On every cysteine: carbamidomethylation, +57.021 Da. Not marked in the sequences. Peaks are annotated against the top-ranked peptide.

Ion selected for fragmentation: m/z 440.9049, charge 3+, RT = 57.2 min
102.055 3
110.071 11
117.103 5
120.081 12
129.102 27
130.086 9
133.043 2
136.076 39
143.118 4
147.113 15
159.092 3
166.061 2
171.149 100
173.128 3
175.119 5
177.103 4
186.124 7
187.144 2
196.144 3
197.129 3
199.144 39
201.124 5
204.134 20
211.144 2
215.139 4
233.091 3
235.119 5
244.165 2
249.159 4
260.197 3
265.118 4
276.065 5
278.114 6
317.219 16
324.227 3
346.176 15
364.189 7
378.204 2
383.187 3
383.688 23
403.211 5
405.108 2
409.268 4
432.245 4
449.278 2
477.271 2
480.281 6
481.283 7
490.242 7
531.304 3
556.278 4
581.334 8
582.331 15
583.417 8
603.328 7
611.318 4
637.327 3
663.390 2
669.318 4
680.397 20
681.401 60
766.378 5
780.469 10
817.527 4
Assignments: immonium E 102.055, immonium H 110.071, y1-H2O 129.102, y1-NH3 130.086, immonium C(cam) 133.043, y1 147.113, y3++ 187.144, y2 260.197, y7++ 409.268, y9++ 531.304, y5 583.417, y10++ 611.318, y7 817.527
Candidate: VCDEPHPLLIK
Conf.: 90%
Mods: only the fixed ones
Chemical formula: C59H97N15O17S
Precursor mass error: +1.6 ppm
Intensity explained: 15%
Backbone bonds with an ion: 7 of 10
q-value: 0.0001
Protein: Replication factor C subunit 2 (NEMVEDRAFT_v1g209082, A7SA25)
Organism: Nematostella vectensis
Observed mass: 1319.693 Da
Probably co-isolated: VVVTYIGK/2 at m/z 439.77, with b2 199.144, y2 204.134, y3 317.219, y4 480.281, y5 581.334, y6 680.397

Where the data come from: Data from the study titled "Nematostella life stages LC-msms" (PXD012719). This one is from Nematostella vectensis. Protein cleavage by trypsin. Data were collected with HCD fragmentation on Q Exactive.